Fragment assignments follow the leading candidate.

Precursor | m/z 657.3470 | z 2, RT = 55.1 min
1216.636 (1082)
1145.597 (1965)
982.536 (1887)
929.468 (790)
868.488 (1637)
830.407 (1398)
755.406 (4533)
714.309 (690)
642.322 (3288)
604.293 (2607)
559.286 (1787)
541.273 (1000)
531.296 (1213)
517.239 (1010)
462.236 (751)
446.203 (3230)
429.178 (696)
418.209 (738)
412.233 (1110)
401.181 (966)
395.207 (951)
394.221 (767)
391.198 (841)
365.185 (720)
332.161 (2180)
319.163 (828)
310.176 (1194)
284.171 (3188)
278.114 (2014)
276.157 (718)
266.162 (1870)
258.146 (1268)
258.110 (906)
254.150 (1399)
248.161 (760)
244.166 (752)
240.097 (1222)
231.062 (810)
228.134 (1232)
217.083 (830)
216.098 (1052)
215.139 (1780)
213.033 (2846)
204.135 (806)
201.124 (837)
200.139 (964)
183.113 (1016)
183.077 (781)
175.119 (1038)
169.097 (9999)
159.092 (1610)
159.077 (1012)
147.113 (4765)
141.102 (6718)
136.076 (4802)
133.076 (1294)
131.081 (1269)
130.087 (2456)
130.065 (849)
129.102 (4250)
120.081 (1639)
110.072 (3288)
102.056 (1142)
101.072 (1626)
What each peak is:
101.072 Imm-Q
102.056 Imm-E
110.072 Imm-H
129.102 y1-H2O
130.087 y1-NH3
136.076 Imm-Y
141.102 a2
147.113 y1
169.097 b2
200.139 internal NI-CO
215.139 internal IT
228.134 internal NI
240.097 internal EQ-H2O
258.110 internal EQ
266.162 y2-H2O
278.114 internal YN
284.171 y2
332.161 b3
391.198 internal YNI
394.221 y3-H2O
395.207 y3-NH3
412.233 y3
418.209 a4
429.178 b4-NH3
446.203 b4
462.236 internal AYNI
531.296 a5
541.273 y4
559.286 b5
642.322 y5
755.406 y6
868.488 y7
982.536 y8
1145.597 y9
1216.636 y10
Possible peptides:
  PAYNIITEQHK (prob. 0.99)
Chemical formula: C59H92N16O18
Mass error: +1.4 ppm
Bonds covered: 10 of 10
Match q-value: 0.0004
Species: Caenorhabditis elegans
Neutral mass: 1312.679 Da
Order taken from the database: none

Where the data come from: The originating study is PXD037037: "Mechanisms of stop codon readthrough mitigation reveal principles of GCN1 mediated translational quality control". Organisms in this study: Caenorhabditis elegans and Homo sapiens. The digest was prepared with trypsin. The instrument in this experiment was Q Exactive HF; ions were fragmented by HCD.